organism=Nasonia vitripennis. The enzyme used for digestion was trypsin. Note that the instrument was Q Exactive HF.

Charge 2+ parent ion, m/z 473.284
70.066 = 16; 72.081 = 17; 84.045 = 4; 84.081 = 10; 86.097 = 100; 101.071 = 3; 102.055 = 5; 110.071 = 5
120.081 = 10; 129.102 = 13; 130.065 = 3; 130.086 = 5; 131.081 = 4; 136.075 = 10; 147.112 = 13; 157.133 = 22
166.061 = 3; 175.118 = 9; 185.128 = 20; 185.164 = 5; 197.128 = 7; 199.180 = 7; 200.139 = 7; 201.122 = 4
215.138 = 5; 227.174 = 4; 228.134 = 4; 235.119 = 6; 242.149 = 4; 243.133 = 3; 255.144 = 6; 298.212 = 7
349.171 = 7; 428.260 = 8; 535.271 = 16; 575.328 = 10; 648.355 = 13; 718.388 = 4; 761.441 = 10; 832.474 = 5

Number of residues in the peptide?
The peptide has 9 residues.

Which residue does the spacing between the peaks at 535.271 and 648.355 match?
Delta = 113.084; match: leucine or isoleucine (L/I) (residue mass 113.084).

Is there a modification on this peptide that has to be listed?
Nope.

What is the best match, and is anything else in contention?
#1 LALLSVSDK (prob. 99%)

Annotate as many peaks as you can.
immonium V 72.081
immonium K-NH3 84.081
immonium L/I 86.097
y1-H2O 129.102
y1-NH3 130.086
y1 147.112
a2 157.133
b2 185.128
internal LL-CO 199.180
internal LS 201.122
internal LL 227.174
b3 298.212
y3 349.171
y5 535.271
y6 648.355
y7 761.441
y8 832.474

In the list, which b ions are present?
b2 and b3.

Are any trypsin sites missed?
No.

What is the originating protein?
Bifunctional purine biosynthesis protein ATIC (100116524, A0A7M7GCM5), residues 6 to 14.

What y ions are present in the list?
y1, y3, y5, y6, y7 and y8.